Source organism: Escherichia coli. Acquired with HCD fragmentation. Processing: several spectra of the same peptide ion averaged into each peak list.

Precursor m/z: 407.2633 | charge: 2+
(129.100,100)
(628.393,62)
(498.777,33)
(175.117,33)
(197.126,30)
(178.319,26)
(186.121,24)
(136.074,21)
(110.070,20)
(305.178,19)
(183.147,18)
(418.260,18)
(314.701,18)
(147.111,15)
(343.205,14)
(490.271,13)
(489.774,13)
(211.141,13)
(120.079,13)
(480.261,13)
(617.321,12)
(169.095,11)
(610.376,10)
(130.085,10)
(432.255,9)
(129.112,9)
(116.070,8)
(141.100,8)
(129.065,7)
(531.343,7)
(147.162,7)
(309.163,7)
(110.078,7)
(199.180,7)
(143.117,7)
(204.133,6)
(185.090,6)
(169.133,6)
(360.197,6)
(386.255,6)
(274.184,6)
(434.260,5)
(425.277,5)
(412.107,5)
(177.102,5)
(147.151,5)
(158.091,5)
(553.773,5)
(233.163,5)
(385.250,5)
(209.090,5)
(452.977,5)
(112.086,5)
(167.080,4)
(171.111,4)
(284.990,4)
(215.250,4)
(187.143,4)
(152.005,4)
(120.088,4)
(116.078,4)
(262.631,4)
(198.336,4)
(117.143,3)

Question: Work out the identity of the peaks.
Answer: 129.100 is y1-18, 628.393 is y6, 186.121 is b2, 305.178 is y3, 418.260 is y4, 314.701 is y6^2+, 147.111 is y1, 169.095 is b2-17, 130.085 is y1-17, 531.343 is y5, 204.133 is y2, 425.277 is PLLT internal

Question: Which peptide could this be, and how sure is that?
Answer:
#1 GKPLLTGK - 0.99

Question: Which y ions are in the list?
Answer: y1, y2, y3, y4, y5 and y6.

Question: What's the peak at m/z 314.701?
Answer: m/z 314.701 = y6^2+; the last 6 residues (PLLTGK), charge 2+.